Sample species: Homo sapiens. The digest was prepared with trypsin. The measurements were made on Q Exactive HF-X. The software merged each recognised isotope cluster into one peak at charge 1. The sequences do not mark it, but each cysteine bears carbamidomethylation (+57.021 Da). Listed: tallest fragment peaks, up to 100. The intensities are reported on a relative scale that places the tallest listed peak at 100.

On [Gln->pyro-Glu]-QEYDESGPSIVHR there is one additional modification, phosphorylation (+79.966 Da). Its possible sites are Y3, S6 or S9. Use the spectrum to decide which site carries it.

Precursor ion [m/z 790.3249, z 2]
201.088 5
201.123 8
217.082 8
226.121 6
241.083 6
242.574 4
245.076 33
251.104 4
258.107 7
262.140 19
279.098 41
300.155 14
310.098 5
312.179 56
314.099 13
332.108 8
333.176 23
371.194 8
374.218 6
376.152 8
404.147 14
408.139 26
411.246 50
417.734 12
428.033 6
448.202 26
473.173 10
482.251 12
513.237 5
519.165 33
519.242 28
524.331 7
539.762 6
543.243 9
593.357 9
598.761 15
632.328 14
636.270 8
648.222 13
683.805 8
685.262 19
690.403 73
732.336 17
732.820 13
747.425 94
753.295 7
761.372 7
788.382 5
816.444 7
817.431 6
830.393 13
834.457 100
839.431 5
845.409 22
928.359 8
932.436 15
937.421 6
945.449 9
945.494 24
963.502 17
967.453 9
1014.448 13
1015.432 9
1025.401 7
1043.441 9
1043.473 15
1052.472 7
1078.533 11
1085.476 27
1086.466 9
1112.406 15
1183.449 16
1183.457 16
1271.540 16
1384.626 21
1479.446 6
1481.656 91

The site is S9, and the peptide is written [Gln->pyro-Glu]-QEYDESGPS[Phospho]IVHR. Take y6 at 788.382 and y7 at 845.409: this evidence fits S9 and not S6. The site that agrees with b3 at 404.147, y7 at 845.409 and y8 at 932.436 is S9 and not Y3.

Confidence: confident
Identified fragments: 312.179 [y2], 411.246 [y3], 524.331 [y4], 788.382 [y6], 845.409 [y7], 932.436 [y8], 241.083 [b2], 404.147 [b3], 648.222 [b5], 593.357 [y5-H3PO4], 690.403 [y6-H3PO4], 747.425 [y7-H3PO4], 374.218 [y7-H3PO4++], 834.457 [y8-H3PO4], 417.734 [y8-H3PO4++], 963.502 [y9-H3PO4], 1043.473 [y9-H2O], 482.251 [y9-H3PO4++], 1078.533 [y10-H3PO4], 376.152 [a3], 217.082 [int. ES], 245.076 [int. DE], 251.104 [int. YD-CO], 279.098 [int. YD], 314.099 [int. DES-H2O], 332.108 [int. DES], 408.139 [int. EYD]